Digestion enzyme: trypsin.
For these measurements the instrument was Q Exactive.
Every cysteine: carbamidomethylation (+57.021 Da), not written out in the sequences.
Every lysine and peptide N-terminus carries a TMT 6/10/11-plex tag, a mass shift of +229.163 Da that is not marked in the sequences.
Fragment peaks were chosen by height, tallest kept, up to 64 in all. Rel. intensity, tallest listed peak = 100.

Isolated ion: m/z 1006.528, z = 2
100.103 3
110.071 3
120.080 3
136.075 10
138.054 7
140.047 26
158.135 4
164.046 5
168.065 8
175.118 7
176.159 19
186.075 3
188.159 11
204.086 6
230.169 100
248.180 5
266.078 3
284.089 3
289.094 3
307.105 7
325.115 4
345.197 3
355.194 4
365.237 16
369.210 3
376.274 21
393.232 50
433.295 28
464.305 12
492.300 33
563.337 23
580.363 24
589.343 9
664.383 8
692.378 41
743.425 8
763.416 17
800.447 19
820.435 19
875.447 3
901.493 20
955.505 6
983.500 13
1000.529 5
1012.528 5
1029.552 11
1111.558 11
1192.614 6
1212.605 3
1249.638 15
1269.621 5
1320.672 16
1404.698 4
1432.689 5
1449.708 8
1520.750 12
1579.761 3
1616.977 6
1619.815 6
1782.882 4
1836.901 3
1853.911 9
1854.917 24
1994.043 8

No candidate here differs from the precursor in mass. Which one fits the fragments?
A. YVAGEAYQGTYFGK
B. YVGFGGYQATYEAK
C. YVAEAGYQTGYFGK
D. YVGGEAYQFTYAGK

Option C.

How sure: 99%
Fragment assignments: [(120.080, "Imm-F"), (136.075, "Imm-Y"), (230.169, "whole tag"), (365.237, "a1"), (376.274, "y1"), (393.232, "b1"), (433.295, "y2"), (464.305, "a2"), (492.300, "b2"), (563.337, "b3"), (580.363, "y3"), (664.383, "a4"), (692.378, "b4"), (743.425, "y4"), (763.416, "b5"), (800.447, "y5"), (820.435, "b6"), (901.493, "y6"), (955.505, "a7"), (983.500, "b7"), (1012.528, "y7-NH3"), (1029.552, "y7"), (1111.558, "b8"), (1192.614, "y8"), (1212.605, "b9"), (1249.638, "y9"), (1269.621, "b10"), (1320.672, "y10"), (1404.698, "a11"), (1432.689, "b11"), (1449.708, "y11"), (1520.750, "y12"), (1579.761, "b12"), (1619.815, "y13")]